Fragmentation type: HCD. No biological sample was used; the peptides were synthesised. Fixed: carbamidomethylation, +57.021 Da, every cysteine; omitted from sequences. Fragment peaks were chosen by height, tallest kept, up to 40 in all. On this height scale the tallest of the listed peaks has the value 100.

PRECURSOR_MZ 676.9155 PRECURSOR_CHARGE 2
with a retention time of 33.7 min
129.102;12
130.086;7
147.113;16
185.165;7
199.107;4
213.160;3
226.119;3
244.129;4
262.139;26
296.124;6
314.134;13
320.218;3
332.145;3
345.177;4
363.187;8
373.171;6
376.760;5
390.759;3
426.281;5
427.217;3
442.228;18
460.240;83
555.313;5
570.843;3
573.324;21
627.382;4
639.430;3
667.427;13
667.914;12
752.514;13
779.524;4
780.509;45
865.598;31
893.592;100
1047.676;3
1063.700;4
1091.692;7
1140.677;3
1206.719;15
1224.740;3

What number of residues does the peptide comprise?
Length: 12 residues.

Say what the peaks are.
ion	m/z
b8	893.592
y4	460.240
b7	780.509
a8	865.598
y2	262.139
y5	573.324
y4-H2O	442.228
y1	147.113
b11	1206.719
b6	667.427
internal-PTD	314.134
a7	752.514
y1-H2O	129.102
prec-H2O++	667.914
y3	363.187
b10	1091.692
a2	185.165
y1-NH3	130.086
internal-PTD-H2O	296.124
y5-H2O	555.313
b4	426.281
y11++	627.382
y2-H2O	244.129
y3-H2O	345.177
a10	1063.700
internal-PT	199.107
y10	1140.677
a6	639.430
b7++	390.759
y10++	570.843
internal-LPTD	427.217
b2	213.160

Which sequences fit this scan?
VLGRQLILPTDK (99%)

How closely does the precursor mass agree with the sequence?
Error -1.7 ppm vs. calculated m/z 676.9166.

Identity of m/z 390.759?
It is b7++ at m/z 390.759: the first 7 residues (VLGRQLI), charge 2+.